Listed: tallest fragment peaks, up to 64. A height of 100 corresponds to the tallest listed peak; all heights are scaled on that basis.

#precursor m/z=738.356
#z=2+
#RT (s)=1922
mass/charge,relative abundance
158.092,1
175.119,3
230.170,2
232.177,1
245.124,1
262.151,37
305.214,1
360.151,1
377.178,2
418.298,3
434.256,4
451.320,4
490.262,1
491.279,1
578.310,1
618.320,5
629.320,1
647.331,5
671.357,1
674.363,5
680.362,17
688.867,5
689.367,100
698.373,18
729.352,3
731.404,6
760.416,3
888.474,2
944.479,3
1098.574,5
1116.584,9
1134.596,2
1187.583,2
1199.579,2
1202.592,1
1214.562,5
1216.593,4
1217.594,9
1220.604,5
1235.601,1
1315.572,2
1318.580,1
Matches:
#1 [TMTpro]-EGSS[Phospho]IGAIDSR, 98%
Chemical formula: C51[13C]7H100N15[15N]2O25P
Matched intensity: 68%
Cleavages seen: 9 of 10
Source protein: Citrate synthase, mitochondrial (Cs, Q9CZU6)
Residues: 223-233
Neutral mass: 1474.697 Da
Order not shown by the fragments: G6-A7
What each peak is: y1 at 175.119, y2 at 262.151, y3 at 377.178, y4 at 490.262, y6 at 618.320, y7 at 731.404, b1 at 434.256, b2 at 491.279, b3 at 578.310, b9 at 1214.562, y1-NH3 at 158.092, y2-NH3 at 245.124, y3-NH3 at 360.151, y10-H3PO4 at 944.479, b4-H3PO4 at 647.331, b5-H3PO4 at 760.416, b7-H3PO4 at 888.474, b9-H3PO4 at 1116.584, precursor-H3PO4²⁺ at 689.367, precursor-H2O²⁺ at 729.352, tag ion at 305.214

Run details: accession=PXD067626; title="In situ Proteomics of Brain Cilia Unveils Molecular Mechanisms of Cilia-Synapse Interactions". Origin (species): Mus musculus. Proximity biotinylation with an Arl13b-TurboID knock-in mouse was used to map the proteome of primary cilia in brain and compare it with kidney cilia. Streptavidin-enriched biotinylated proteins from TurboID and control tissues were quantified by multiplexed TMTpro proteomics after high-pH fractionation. The sample: extract: streptavidin-enriched biotinylated proteins. enzyme=trypsin. Fragmentation method: HCD.